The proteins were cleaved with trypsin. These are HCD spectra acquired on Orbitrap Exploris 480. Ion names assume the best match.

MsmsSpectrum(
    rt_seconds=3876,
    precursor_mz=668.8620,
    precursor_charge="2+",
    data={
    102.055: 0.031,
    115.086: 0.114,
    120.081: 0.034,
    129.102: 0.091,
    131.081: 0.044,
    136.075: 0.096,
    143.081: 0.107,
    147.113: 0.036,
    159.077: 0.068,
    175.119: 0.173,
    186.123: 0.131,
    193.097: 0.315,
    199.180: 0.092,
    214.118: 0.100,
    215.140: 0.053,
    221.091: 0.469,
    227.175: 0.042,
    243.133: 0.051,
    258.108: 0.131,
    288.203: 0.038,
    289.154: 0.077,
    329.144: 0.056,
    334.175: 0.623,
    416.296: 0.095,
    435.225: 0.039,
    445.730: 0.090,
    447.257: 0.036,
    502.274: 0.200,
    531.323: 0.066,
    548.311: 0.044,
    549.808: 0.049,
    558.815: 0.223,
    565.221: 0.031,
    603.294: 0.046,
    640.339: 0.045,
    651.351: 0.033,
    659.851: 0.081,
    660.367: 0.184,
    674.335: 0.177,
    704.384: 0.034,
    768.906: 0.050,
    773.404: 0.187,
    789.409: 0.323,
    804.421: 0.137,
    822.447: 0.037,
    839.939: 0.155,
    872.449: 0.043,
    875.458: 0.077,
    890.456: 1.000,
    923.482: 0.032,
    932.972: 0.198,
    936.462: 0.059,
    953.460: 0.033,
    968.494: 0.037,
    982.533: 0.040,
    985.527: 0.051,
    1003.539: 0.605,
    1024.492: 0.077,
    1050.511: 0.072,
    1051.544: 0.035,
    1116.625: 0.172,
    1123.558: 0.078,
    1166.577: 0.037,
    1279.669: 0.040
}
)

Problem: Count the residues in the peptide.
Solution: The peptide has 11 residues.

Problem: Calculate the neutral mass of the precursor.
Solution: Neutral mass: 1335.709 Da; formula: (m/z − 1.00728) × 2.

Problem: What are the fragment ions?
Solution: y1 at 175.12; y2 at 288.20; y3 at 416.30; y4 at 531.32; y5 at 660.37; y6 at 789.41; y7 at 890.46; y7++ at 445.73; y8 at 1003.54; y8++ at 502.27; y9 at 1116.63; y9++ at 558.82; b2 at 221.09; b3 at 334.18; b4 at 447.26; b5 at 548.31; y7-H2O at 872.45; y8-H2O at 985.53; y9-H2O++ at 549.81; a2 at 193.10; precursor-H2O++ at 659.85; LL-CO internal at 199.18; LT internal at 215.14; LL internal at 227.18; E immonium at 102.06; Y immonium at 136.08

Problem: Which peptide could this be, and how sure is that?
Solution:
* GYLLTEEDKLR, 99%
Looks chimeric with: SAENYVANWQR (2+), giving b2 at 159.08; b5 at 565.22; y4 at 603.29; y5 at 674.34; y6 at 773.40; y7 at 936.46; y8 at 1050.51